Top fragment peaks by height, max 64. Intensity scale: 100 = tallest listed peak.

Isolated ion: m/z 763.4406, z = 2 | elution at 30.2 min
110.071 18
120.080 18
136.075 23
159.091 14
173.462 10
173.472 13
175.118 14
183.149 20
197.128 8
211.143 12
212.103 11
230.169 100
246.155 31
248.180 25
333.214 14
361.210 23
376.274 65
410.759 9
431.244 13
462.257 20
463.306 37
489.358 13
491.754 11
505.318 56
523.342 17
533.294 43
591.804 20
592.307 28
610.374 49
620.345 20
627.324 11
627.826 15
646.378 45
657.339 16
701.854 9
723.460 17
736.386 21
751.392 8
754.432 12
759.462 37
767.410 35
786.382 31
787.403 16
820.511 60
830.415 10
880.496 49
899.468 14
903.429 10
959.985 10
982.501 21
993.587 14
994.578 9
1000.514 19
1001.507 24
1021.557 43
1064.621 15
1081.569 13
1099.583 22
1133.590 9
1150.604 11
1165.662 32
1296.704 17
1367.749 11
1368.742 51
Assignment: [TMT6plex]-MTAILFDEK[TMT6plex]
Assignment confidence: almost certain, 99%
Runners-up: none
Theoretical neutral mass: 1524.8627 Da
Explained intensity: 44%
Precursor neutral mass: 1524.867 Da
What each peak is: 376.27 -> y_1, 505.32 -> y_2, 620.35 -> y_3, 767.41 -> y_4, 880.50 -> y_5, 993.59 -> y_6, 1064.62 -> y_7, 1165.66 -> y_8, 361.21 -> b_1, 462.26 -> b_2, 533.29 -> b_3, 646.38 -> b_4, 759.46 -> b_5, 1021.56 -> b_7, 1150.60 -> b_8, 333.21 -> a_1, 754.43 -> precursor-H2O++, 120.08 -> Imm-F, 230.17 -> cleaved tag

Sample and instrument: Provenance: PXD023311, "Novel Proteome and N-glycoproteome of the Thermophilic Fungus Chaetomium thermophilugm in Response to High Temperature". Organism(s): Thermochaetoides thermophila. Conditions of this sample: strain: CGMCC 3.17990; material: mycelium; medium: CCM medium; time: 3 days growth; temperature: 30, 50 and 55 °C mixed in one TMT set; fraction: 7. Enzymatic digestion was performed using trypsin. Instrument: Q Exactive Plus, HCD.